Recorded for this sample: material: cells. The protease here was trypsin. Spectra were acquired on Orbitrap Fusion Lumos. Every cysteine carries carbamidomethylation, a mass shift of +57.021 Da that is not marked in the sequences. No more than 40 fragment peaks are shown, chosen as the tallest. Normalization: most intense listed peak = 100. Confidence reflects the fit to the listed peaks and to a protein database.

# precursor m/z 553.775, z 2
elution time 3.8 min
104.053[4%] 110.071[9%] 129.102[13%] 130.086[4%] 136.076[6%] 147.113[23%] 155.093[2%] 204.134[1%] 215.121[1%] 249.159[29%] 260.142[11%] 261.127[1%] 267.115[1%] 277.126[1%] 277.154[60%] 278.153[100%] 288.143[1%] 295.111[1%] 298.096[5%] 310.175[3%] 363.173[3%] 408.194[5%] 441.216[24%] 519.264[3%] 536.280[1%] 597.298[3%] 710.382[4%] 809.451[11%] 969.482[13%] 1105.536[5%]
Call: HCVIYSTAR
Confidence: very likely, 90%
Runners-up: none found
PTMs: only the fixed ones; Chemical formula: C47H75N15O14S; Calculated monoisotopic mass: 1105.5339 Da; Share of listed intensity explained: 15%; Backbone bonds with an ion: 4 of 8; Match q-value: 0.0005; Precursor neutral mass: 1105.535 Da; Order not shown by the fragments: Y5-R9
Peaks accounted for: 969.482: y8, 809.451: y7, 110.071: imm H, 136.076: imm Y, 298.096: b2, 710.382: y6, 597.298: y5